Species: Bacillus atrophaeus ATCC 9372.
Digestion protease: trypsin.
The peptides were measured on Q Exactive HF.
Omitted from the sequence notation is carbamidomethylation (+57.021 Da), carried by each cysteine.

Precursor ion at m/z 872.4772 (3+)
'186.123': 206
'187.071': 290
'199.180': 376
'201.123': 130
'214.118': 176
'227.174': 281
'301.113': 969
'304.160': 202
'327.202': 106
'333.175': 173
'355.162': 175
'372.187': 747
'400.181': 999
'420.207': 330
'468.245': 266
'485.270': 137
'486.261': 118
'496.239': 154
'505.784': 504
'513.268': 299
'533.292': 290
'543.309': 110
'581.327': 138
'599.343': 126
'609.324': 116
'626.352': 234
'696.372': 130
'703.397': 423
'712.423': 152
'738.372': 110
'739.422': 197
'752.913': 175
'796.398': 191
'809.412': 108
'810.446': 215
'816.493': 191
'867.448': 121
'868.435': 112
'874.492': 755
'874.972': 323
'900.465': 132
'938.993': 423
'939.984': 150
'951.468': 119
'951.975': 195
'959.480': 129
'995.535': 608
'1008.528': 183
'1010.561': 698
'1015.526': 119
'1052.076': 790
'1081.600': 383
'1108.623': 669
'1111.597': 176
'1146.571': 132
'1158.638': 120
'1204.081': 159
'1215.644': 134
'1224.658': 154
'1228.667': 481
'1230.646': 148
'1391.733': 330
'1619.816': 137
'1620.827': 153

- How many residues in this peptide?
  Number of residues: 24.

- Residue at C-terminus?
  That is lysine (K).

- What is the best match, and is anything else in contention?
  GENVILLEKDLYFAHGLGILSGEK
ID confidence: 0.99

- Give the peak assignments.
  b4+ = 400.181 | b3+ = 301.113 | y19++ = 1052.076 | a4+ = 372.187 | y10+ = 1010.561 | y20++ = 1108.623 | y18++ = 995.535 | y10++ = 505.784 | y12+ = 1228.667 | y17++ = 938.993 | y7+ = 703.397 | y11+ = 1081.600 | internal-IL-CO = 199.180 | y4+ = 420.207 | y13+ = 1391.733 | b5+ = 513.268 | b2+ = 187.071 | y5+ = 533.292 | internal-IL = 227.174 | b6+ = 626.352 | y22+++ = 810.446 | internal-NV-CO = 186.123 | b10+ = 1111.597 | internal-NV = 214.118 | y14++ = 752.913 | y3+ = 333.175 | b5-NH3+ = 496.239 | a5+ = 485.270 | b16++ = 900.465 | y13++ = 696.372 | internal-LS = 201.123 | b6-NH3+ = 609.324 | internal-NVI = 327.202